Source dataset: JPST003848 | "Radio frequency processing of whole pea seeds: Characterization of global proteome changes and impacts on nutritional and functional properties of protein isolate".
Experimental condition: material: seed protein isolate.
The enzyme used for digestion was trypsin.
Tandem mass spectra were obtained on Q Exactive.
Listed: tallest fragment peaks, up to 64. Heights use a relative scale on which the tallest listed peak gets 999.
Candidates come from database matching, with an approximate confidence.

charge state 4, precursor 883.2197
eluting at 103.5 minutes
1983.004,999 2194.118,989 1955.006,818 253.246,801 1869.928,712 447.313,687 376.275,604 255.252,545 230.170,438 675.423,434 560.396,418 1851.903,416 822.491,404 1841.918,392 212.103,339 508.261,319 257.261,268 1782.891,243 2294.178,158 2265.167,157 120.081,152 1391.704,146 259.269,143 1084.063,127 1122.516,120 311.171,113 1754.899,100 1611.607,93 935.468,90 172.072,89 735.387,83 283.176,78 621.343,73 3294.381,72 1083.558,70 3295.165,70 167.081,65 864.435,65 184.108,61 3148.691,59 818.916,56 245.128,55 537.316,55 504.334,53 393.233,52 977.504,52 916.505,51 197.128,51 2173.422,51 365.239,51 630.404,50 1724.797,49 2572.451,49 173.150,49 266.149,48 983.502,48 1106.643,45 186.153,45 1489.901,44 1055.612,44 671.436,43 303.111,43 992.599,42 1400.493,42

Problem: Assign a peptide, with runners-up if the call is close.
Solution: (tmt)-YDINEEELRPFFSLPNVMNGLFDLAK(tmt)
ID confidence: 0.99

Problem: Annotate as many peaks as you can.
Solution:
- imm(F), 120.08
- internal NG, 172.07
- internal PN-CO, 184.11
- internal PN, 212.10
- whole tag, 230.17
- internal PF, 245.13
- internal MNG, 303.11
- internal PNV, 311.17
- a1, 365.24
- y1, 376.28
- b1, 393.23
- y2, 447.31
- b2, 508.26
- y3, 560.40
- b3, 621.34
- y4, 675.42
- b4, 735.39
- y5, 822.49
- b5, 864.44
- b13++, 935.47
- b14-NH3++, 983.50
- y7, 992.60
- y8, 1106.64
- b7, 1122.52
- b9, 1391.70
- a12, 1754.90
- b12, 1782.89
- a13, 1841.92
- b13-H2O, 1851.90
- b13, 1869.93
- a14, 1955.01
- b14, 1983.00
- b16, 2194.12

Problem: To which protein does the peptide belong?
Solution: oligopeptidase A (KIW84_023900, A0A9D5BCB2, Pisum sativum), residues 442 to 467.

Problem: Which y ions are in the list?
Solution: y1, y2, y3, y4, y5, y7 and y8.